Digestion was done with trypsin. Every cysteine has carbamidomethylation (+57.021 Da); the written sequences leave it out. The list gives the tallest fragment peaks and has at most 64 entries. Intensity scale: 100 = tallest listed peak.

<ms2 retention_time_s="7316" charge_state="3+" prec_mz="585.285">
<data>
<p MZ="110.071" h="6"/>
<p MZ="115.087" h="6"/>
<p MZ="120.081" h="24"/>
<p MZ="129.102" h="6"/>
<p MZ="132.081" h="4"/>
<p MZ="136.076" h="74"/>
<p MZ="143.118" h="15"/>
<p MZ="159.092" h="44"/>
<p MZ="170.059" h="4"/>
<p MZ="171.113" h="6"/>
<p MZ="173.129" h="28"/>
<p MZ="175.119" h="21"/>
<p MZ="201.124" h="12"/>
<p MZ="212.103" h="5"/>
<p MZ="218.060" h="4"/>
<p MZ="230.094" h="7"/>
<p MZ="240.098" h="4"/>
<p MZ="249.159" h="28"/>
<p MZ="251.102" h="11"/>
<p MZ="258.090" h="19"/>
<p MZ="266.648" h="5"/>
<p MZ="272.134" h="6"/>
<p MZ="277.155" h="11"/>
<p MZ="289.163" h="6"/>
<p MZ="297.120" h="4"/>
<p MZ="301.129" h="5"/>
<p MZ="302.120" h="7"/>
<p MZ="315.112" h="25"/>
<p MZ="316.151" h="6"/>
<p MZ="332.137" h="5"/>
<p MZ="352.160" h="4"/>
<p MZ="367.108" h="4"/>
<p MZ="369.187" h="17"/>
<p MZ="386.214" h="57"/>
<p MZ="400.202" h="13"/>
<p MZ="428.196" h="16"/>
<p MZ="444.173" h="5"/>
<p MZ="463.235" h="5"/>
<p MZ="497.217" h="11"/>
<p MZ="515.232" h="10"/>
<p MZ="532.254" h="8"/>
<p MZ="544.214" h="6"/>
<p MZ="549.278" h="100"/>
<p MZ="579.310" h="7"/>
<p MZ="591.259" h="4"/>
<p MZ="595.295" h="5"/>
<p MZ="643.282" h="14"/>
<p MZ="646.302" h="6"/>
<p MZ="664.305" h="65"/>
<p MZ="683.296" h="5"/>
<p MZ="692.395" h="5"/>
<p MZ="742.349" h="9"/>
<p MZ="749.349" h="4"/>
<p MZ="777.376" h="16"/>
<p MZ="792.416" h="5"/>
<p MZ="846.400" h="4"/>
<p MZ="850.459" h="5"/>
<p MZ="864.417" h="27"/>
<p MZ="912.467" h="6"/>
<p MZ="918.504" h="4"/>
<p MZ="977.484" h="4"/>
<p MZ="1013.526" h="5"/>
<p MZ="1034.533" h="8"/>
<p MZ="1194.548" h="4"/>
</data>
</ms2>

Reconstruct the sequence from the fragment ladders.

From precursor m/z 585.285 and charge 3+, the neutral mass comes to 1752.833 Da.

In the y series, reading runs from the C-terminus and begins at water plus a proton (19.018):
y1 175.119: +156.101 = R
y2 289.163: +114.044 = N
y3 386.214: +97.051 = P
y4 549.278: +163.064 = Y
y5 664.305: +115.027 = D
y6 777.376: +113.071 = L/I
y7 864.417: +87.041 = S
y9 1034.533: +170.116 = a gap that could be A + V, or G + L/I
y10 1194.548: +160.015 = C(+57.02)
How far from the last y ion to MH+? 559.29 = unidentified residues

Beginning at a proton (1.007), read the b ions from the N-terminus:
b2 277.155: +276.148 = a gap that could be L/I + Y
b3 463.235: +186.080 = W

Given the precursor mass, the b ion at 463.235 and the y ion at 1194.548 break bonds that are 97.06 apart: P

What the steps support is [276.148]WPC[170.116]SLDYPNR; they leave the rest open. Mass does not tell L from I, so L stands for either.

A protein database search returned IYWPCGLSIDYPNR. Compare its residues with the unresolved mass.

Gap 276.148 -> IY (276.147)
Gap 170.116 -> GL (170.106)
Calculated mass 1752.829 Da; observed 1752.833 Da.

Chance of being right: 0.99
Assignments: 549.278: y4, 136.076: imm(Y), 664.305: y5, 386.214: y3, 159.092: imm(W), 249.159: a2, 173.129: int. LS-CO, 864.417: y7, 315.112: int. PCG, 175.119: y1, 258.090: int. PC, 369.187: y3-NH3, 777.376: y6, 428.196: int. PCGL, 143.118: int. GL-CO, 201.124: int. LS, 277.155: b2, 515.232: int. PCGLS, 532.254: y4-NH3, 1034.533: y9, 230.094: int. PC-CO, 316.151: int. SID, 171.113: int. GL, 289.163: y2, 646.302: y11++, 272.134: y2-NH3, 212.103: int. PN, 463.235: b3, 1194.548: y10, 218.060: int. CG, 846.400: y7-H2O